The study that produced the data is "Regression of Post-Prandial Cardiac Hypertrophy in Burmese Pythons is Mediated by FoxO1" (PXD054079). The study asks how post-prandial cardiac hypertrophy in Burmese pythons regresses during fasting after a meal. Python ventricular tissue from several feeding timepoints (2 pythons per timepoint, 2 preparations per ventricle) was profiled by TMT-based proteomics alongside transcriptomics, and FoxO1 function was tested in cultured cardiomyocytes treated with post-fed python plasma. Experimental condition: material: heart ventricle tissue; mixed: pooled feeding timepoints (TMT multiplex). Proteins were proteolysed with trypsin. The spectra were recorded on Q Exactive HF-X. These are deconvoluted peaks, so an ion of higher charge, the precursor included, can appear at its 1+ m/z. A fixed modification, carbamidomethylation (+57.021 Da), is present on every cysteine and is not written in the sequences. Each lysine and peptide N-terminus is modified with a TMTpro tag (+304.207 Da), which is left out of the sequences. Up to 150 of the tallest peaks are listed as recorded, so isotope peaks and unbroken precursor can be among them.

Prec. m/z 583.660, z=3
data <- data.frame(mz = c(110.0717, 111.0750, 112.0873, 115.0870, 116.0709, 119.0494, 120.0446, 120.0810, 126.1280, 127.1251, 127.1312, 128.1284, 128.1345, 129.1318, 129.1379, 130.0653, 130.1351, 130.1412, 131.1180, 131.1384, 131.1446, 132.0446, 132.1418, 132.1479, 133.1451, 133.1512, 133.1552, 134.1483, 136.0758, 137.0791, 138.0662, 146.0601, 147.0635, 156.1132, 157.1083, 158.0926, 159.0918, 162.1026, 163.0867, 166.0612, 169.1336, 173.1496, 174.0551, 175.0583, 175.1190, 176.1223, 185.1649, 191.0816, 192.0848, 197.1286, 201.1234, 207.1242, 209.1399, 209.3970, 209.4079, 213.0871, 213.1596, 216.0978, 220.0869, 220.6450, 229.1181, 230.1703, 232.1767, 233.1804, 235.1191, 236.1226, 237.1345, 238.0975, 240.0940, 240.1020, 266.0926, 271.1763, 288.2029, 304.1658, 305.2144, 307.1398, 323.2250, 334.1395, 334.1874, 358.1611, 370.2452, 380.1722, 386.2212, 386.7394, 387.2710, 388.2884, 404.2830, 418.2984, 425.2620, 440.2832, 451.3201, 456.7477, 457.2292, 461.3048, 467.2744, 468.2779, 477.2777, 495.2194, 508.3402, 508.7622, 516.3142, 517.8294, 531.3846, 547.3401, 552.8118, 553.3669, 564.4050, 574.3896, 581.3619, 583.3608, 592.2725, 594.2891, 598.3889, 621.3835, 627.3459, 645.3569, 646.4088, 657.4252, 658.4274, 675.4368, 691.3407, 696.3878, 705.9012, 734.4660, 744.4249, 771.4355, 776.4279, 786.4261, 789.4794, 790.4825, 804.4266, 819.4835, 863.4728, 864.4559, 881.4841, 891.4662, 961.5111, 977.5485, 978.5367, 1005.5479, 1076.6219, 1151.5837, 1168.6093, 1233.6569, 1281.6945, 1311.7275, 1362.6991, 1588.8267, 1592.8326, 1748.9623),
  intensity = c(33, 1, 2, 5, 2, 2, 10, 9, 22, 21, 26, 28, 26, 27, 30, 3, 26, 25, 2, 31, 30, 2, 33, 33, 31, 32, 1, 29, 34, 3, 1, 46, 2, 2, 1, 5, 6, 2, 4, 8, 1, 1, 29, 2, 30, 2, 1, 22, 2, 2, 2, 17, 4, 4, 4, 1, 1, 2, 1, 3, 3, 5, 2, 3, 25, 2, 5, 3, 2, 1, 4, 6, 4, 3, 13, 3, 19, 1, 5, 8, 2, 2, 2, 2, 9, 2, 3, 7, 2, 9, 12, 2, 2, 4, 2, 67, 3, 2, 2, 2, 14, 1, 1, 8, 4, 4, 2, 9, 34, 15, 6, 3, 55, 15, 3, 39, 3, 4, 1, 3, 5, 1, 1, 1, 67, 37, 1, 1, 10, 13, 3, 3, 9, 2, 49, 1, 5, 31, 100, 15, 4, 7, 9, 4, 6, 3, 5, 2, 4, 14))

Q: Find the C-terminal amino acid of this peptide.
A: Arginine (R)

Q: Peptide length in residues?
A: The peptide is 11 residues long.

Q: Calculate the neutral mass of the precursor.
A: Neutral mass: 1747.958 Da; formula: (m/z − 1.00728) × 3.

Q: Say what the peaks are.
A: y_1 at 175.1190 | y_2 at 288.2029 | y_3 at 387.2710 | y_4 at 516.3142 | y_5 at 645.3569 | y_6 at 744.4249 | y_7 at 881.4841 | y_8 at 978.5367 | y_9 at 1168.6093 | y_10 at 1281.6945 | b_1 at 468.2779 | b_2 at 581.3619 | b_3 at 771.4355 | b_5 at 1005.5479 | b_6^2 at 552.8118 | b_7 at 1233.6569 | b_8 at 1362.6991 | y_1-H2O at 157.1083 | y_1-NH3 at 158.0926 | y_2-NH3 at 271.1763 | y_3-NH3 at 370.2452 | y_5-H2O at 627.3459 | y_7-H2O at 863.4728 | y_7-NH3 at 864.4559 | y_8-NH3 at 961.5111 | y_9-NH3 at 1151.5837 | a_1 at 440.2832 | a_2 at 553.3669 | a_5 at 977.5485 | prec at 1748.9623 | int(VL-CO) at 185.1649 | int(VE-CO) at 201.1234 | int(PH-CO) at 207.1242 | int(HV-CO) at 209.1399 | int(VL) at 213.1596 | int(VE) at 229.1181 | int(PH) at 235.1191 | int(HV) at 237.1345 | int(LW(kyn)) at 304.1658 | int(PHV) at 334.1874 | int(VEE) at 358.1611 | int(VEEV) at 457.2292 | int(HVEE) at 495.2194 | int(PHVEE) at 592.2725 | int(PHVEEV) at 691.3407 | imm. H at 110.0717 | imm. R-NH3 at 112.0873 | imm. Y at 136.0758 | imm. W at 159.0918 | whole tag at 305.2144 | reporter ion at 126.1280 | reporter ion at 127.1251 | reporter ion at 127.1312 | reporter ion at 128.1284 | reporter ion at 128.1345 | reporter ion at 129.1318 | reporter ion at 129.1379 | reporter ion at 130.1351 | reporter ion at 130.1412 | reporter ion at 131.1384 | reporter ion at 131.1446 | reporter ion at 132.1418 | reporter ion at 132.1479 | reporter ion at 133.1451 | reporter ion at 133.1512 | reporter ion at 133.1552 | reporter ion at 134.1483 | imm. H M+1 at 111.0750 | imm. Y M+1 at 137.0791 | y_1 M+1 at 176.1223 | int(PH) M+1 at 236.1226

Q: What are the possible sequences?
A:
- YLW(kyn)PHVEEVLR (0.90)